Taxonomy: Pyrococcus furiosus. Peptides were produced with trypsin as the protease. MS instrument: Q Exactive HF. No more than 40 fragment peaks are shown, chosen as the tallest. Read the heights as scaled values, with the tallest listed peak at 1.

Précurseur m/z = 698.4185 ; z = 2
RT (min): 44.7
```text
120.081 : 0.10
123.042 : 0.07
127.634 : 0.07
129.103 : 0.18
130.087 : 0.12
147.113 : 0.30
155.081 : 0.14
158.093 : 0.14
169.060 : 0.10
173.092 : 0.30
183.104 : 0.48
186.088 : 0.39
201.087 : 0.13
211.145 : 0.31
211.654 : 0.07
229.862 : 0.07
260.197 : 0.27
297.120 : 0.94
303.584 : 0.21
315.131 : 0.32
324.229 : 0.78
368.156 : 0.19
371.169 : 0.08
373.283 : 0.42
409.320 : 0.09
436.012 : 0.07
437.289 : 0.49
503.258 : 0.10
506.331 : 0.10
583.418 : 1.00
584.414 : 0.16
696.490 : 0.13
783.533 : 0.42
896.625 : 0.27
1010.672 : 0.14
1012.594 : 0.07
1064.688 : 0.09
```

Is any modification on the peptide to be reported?
Negative.

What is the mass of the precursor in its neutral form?
1394.822 Da, found by subtracting 1.00728 from the m/z and multiplying the difference by 2.

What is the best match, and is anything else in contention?
EANANISLPILIK
Confidence in the match: 99%
Next best: n/a

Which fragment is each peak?
129.103 [y1-H2O], 130.087 [y1-NH3], 147.113 [y1], 158.093 [int AN-CO], 173.092 [a2], 186.088 [int AN], 201.087 [b2], 211.145 [int LP], 260.197 [y2], 297.120 [b3-H2O], 315.131 [b3], 324.229 [int LPI], 368.156 [b4-H2O], 371.169 [int ANAN], 373.283 [y3], 583.418 [y5], 783.533 [y7], 896.625 [y8], 1010.672 [y9]

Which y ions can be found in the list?
y1, y2, y3, y5, y7, y8 and y9.

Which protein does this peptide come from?
DUF2067 domain-containing protein (PF0051, Q8U4N0), residues 89 to 101.